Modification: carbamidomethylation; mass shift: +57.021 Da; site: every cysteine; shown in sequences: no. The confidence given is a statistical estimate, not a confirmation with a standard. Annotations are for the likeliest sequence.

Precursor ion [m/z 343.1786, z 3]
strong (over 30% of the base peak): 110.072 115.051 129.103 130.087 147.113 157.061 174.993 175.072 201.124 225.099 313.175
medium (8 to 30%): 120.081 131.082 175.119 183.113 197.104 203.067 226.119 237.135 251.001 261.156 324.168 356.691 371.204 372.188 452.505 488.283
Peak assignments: y1 +K (147.113) | y2 +N (261.156) | y2²⁺ (131.082) | y4 +VQ (488.283) | y5²⁺ +H (313.175) | y6²⁺ +S (356.691) | b2 +SD (203.067) | y1-H2O (129.103) | y1-NH3 (130.087) | y3-H2O (371.204) | y3-NH3 (372.188) | a2 (175.072) | int. SHV (324.168) | imm H (110.072)
Interpretation: SDLSHVQNK (0.99)
Modified residues: none | Calculated monoisotopic mass: 1026.5094 Da | Error: +4.4 ppm | Explained intensity: 52% | Cleavage: one end was not made by the enzyme | Stretches of unproven order: S1-D2, V6-Q7

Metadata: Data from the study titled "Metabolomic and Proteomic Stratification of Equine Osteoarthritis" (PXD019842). Derived from Equus caballus. The sample: material: synovial fluid; extract: ProteoMiner depleted. The enzyme used for digestion was trypsin. Spectrometer: Q Exactive.